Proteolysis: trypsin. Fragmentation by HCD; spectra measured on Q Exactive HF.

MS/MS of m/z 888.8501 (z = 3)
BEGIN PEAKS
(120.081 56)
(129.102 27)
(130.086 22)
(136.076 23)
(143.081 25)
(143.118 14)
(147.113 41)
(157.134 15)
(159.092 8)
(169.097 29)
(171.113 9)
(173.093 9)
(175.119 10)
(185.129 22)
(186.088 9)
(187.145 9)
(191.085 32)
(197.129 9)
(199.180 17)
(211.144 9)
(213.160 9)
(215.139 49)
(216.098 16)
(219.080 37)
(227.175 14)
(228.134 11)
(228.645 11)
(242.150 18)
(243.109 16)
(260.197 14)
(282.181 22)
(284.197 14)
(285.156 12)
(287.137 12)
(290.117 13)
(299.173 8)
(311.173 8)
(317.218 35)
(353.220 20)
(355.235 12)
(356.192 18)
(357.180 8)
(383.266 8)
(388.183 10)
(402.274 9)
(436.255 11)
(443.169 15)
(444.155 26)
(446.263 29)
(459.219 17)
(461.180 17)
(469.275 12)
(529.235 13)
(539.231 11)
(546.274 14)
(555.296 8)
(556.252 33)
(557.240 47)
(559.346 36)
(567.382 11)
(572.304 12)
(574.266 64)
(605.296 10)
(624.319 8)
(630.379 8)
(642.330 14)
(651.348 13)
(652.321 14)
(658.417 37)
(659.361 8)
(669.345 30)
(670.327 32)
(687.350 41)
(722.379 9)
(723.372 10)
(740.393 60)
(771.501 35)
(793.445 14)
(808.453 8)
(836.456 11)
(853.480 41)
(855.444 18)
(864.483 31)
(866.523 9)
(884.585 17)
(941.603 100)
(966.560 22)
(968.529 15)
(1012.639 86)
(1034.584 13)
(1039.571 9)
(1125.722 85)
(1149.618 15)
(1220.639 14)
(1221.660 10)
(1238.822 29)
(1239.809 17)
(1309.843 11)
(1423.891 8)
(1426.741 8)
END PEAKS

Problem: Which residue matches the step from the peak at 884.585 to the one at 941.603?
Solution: Here the gap is 57.018, a match for glycine (G) with its residue mass of 57.021.

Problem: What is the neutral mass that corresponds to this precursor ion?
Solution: The m/z less the proton mass (1.00728), all multiplied by 3, is 2663.528 Da.

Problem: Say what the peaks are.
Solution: {"y1": 147.11, "y2": 260.20, "y3": 317.22, "y4": 446.26, "y5": 559.35, "y6": 658.42, "y7": 771.50, "y8": 884.59, "y9": 941.60, "y10": 1012.64, "y11": 1125.72, "y12": 1238.82, "y13": 1309.84, "y14": 1423.89, "b2": 219.08, "b3": 290.12, "b5": 461.18, "b6": 574.27, "b7": 687.35, "b9": 855.44, "b10": 968.53, "b11": 1039.57, "b15": 1426.74, "y1-H2O": 129.10, "y1-NH3": 130.09, "b5-H2O": 443.17, "b5-NH3": 444.16, "b6-H2O": 556.25, "b6-NH3": 557.24, "b7-H2O": 669.35, "b7-NH3": 670.33, "a2": 191.09, "a6": 546.27, "int GL-CO": 143.12, "int AI-CO": 157.13, "int PA": 169.10, "int GL": 171.11, "int AT": 173.09, "int AI": 185.13, "int NA": 186.09, "int II-CO": 199.18, "int IP": 211.14, "int IV": 213.16, "int TN": 216.10, "int II": 227.18, "int NI": 228.13, "int IAG": 242.15, "int AGN": 243.11, "int IPA": 282.18, "int GLI": 284.20, "int GNI": 285.16, "int TNA": 287.14, "int NAI": 299.17, "int PAIA": 353.22, "int IIAG": 355.24, "int AGNI": 356.19, "int GLIV": 383.27, "int ATTN": 388.18}

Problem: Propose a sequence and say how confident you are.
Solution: SMAGNIIPAIATTNAIIAGLIVLEGLK (confident, 99%)

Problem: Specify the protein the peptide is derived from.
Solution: SUMO-activating enzyme subunit 2 (UBA2, A0A8V0Y6B5), residues 361 to 387; the same sequence is also encoded elsewhere (other genes: 1).

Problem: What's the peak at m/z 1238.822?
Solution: The annotation at m/z 1238.822 is y12, which stands for the last 12 residues (IIAGLIVLEGLK), charge 1+.